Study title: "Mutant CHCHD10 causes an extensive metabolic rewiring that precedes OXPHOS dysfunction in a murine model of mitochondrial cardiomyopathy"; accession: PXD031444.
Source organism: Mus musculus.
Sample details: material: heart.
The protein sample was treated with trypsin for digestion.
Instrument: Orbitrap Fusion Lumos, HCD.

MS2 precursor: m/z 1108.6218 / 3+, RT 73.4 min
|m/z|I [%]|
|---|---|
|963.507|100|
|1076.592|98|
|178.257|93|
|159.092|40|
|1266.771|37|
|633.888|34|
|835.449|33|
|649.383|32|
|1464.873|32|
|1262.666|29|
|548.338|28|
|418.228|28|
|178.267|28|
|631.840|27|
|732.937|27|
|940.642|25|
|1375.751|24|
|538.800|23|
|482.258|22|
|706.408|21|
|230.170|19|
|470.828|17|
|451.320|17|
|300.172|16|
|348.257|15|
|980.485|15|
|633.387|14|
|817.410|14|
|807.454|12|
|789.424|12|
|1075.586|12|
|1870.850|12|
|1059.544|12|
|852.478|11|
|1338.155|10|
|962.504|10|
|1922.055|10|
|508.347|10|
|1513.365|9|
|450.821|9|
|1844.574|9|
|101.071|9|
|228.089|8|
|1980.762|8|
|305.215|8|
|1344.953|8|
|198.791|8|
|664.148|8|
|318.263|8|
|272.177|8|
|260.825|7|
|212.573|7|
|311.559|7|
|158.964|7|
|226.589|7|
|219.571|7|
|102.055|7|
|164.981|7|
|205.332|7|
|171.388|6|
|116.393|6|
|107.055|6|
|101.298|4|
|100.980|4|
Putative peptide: (tmtpro)-SGVTGEQIWLQINEPTPNDK(tmtpro)GK(tmtpro)
Certainty: firm, 99%
Modifications: a TMTpro tag on the N-terminus, a TMTpro tag on K20 and a TMTpro tag on K22
Molecular formula: C129[13C]21H242N32[15N]6O45
Intensity explained: 55%
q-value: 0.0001
Neutral mass: 3322.844 Da
Order not fixed by the main ion series: S1-V3, Q11-E14, P15-T16, P17-D19
Marked peaks: 101.071 is immonium Q, 102.055 is immonium E, 159.092 is immonium W, 272.177 is internal IW-CO, 300.172 is internal IW, 305.215 is cleaved tag, 451.320 is y1, 470.828 is y3^2, 508.347 is y2, 548.338 is b3, 633.888 is y6^2, 649.383 is b4, 706.408 is b5, 732.937 is y8^2, 807.454 is a6, 835.449 is b6, 940.642 is y3, 963.507 is b7, 1076.592 is b8, 1262.666 is b9, 1266.771 is y6, 1375.751 is b10, 1464.873 is y8